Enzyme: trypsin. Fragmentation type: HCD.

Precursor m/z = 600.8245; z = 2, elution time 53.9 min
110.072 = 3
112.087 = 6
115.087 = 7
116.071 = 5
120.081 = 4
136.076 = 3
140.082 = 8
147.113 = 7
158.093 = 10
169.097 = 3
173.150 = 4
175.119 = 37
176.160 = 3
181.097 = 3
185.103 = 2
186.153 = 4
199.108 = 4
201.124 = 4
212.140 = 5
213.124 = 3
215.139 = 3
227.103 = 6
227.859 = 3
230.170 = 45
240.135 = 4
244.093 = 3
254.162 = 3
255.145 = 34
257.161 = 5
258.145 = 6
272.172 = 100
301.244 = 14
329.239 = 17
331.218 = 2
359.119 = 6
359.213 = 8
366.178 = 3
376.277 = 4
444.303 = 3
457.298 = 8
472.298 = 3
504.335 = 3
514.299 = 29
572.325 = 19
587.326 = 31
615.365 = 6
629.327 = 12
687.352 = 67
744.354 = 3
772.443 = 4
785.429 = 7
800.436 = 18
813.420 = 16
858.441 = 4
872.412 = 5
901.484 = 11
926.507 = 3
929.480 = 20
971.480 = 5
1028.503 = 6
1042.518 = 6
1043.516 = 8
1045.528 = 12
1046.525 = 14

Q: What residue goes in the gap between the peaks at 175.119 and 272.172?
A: The interval measures 97.053 and matches proline (P), residue mass 97.053.

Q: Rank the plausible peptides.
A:
1. [TMT6plex]-VQDDLEPR (99%)

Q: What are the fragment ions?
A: immonium R-NH3 = 112.087 | y1-NH3 = 158.093 | y1 = 175.119 | int(EP-CO) = 199.108 | int(EP) = 227.103 | whole tag = 230.170 | int(QD) = 244.093 | y2-H2O = 254.162 | y2-NH3 = 255.145 | y2 = 272.172 | a1 = 301.244 | b1 = 329.239 | int(QDD) = 359.119 | b2 = 457.298 | y4 = 514.299 | b3 = 572.325 | y5 = 629.327 | b4 = 687.352 | y6 = 744.354 | a5 = 772.443 | b5 = 800.436 | y7 = 872.412 | a6 = 901.484 | b6 = 929.480

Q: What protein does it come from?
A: Laminin subunit alpha (LanA, Q00174), residues 2515 to 2522 (shared; other genes: 1).

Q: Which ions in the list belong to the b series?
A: b1, b2, b3, b4, b5 and b6.